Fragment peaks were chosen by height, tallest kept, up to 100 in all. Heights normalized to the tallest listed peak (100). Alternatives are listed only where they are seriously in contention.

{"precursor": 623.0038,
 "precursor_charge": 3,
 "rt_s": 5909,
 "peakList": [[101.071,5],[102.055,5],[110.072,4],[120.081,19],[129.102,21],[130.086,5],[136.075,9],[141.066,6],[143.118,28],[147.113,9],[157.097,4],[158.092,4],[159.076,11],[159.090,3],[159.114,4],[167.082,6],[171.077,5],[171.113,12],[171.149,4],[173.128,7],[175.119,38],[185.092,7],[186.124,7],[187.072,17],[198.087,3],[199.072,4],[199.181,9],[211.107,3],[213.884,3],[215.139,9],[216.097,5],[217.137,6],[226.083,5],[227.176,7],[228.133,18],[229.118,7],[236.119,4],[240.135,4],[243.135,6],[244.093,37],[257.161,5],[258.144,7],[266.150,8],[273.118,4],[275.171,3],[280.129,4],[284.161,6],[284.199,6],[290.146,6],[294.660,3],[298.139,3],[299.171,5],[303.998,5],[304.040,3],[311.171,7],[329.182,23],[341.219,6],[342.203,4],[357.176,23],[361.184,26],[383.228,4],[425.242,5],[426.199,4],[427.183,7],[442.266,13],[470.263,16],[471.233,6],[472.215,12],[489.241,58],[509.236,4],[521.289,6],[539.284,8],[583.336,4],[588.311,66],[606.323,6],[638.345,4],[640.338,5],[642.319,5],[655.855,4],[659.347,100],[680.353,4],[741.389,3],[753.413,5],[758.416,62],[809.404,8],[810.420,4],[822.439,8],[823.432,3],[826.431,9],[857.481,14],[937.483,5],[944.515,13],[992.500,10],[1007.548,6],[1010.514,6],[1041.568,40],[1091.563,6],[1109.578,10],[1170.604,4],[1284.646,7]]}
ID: GEGIIINEPSVVAVQADR (99%)
Chemical formula: C80H135N23O28 | Calculated mass: 1865.9847 Da | Intensity explained: 74% | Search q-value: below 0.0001 | Source protein: Cell shape-determining protein MreB (mreB, A0AAI8MQJ2) | Protein positions: 29-46 | Species: Helicobacter cinaedi | Precursor neutral mass: 1865.990 Da
What each peak is:
| m/z | ion |
|---|---|
| 659.347 | y6 |
| 588.311 | y5 |
| 758.416 | y7 |
| 489.241 | y4 |
| 1041.568 | y10 |
| 175.119 | y1 |
| 244.093 | b3 |
| 143.118 | internal GI-CO |
| 361.184 | y3 |
| 357.176 | b4 |
| 329.182 | a4 |
| 228.133 | internal IN |
| 187.072 | b2 |
| 470.263 | b5 |
| 857.481 | y8 |
| 944.515 | y9 |
| 442.266 | a5 |
| 171.113 | internal GI |
| 472.215 | y4-NH3 |
| 159.076 | a2 |
| 992.500 | b10-H2O |
| 1109.578 | b11 |
| 826.431 | b8 |
| 199.181 | internal II-CO |
| 809.404 | b8-NH3 |
| 266.150 | internal PSV-H2O |
| 227.176 | internal II |
| 185.092 | internal PS |
| 1284.646 | y12 |
| 1010.514 | b10 |
| 471.233 | y4-H2O |
| 521.289 | y10++ |
| 284.161 | internal PSV |
| 341.219 | internal IIN |
| 1091.563 | b11-H2O |
| 290.146 | y2 |
| 284.199 | internal GII |
| 167.082 | internal PS-H2O |
| 216.097 | a3 |
| 101.071 | immonium Q |
| 102.055 | immonium E |
| 226.083 | b3-H2O |
| 642.319 | y6-NH3 |
| 299.171 | internal AVQ |
| 273.118 | y2-NH3 |
| 236.119 | y4-H2O++ |
| 383.228 | internal PSVV |
| 158.092 | y1-NH3 |
| 157.097 | internal PS-CO |
| 1170.604 | y11 |
| 294.660 | y5++ |
| 741.389 | y7-NH3 |

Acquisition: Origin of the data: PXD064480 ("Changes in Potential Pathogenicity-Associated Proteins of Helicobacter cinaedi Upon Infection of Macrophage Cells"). The sample was sourced from Helicobacter cinaedi CCUG 18818 = ATCC BAA-847. Experimental condition: strain: ATCC BAA-847. Digestion: trypsin. MS/MS acquired on Q Exactive HF.